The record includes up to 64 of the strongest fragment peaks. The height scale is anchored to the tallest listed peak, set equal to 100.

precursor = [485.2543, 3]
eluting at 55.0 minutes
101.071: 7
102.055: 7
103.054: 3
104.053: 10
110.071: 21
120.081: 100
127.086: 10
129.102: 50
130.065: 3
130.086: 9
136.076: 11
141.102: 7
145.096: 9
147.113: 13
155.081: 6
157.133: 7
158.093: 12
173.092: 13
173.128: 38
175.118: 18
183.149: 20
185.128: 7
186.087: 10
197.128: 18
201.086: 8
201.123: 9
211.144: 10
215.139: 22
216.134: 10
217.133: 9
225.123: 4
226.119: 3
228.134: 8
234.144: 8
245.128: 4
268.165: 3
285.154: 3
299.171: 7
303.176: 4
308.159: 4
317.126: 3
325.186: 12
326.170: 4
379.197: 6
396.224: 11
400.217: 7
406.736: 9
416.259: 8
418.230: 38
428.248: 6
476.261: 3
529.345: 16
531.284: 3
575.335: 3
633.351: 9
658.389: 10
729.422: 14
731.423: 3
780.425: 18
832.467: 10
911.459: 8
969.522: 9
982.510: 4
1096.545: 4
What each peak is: 147.113 y1 +K, 234.144 y2 +S, 418.230 y4 +PS, 633.351 y6 +SK, 780.425 y7 +F, 911.459 y8 +M, 982.510 y9 +A, 1096.545 y10 +N, 245.128 b2 +FP, 129.102 y1-18, 130.086 y1-17, 216.134 y2-18, 400.217 y4-18, 217.133 a2, 299.171 int LNA, 317.126 int NAM, 325.186 int PLN, 396.224 int PLNA, 104.053 imm. M, 120.081 imm. F
Likeliest peptide: FPLNAMFSKPSSK (very strong, 99%)
Elemental formula: C67H104N16O18S | Calculated mass: 1452.7435 Da | Mass error: -1.7 ppm | Bond coverage: 9 of 12 | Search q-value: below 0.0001 | Protein's organism: Dreissena polymorpha | Residues the ladder does not order: F1-P2, S8-K9, P10-S11

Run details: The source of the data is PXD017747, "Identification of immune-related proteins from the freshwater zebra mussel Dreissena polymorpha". The sample originates from Dreissena polymorpha. The digestion used trypsin. The instrument in this experiment was Q Exactive HF.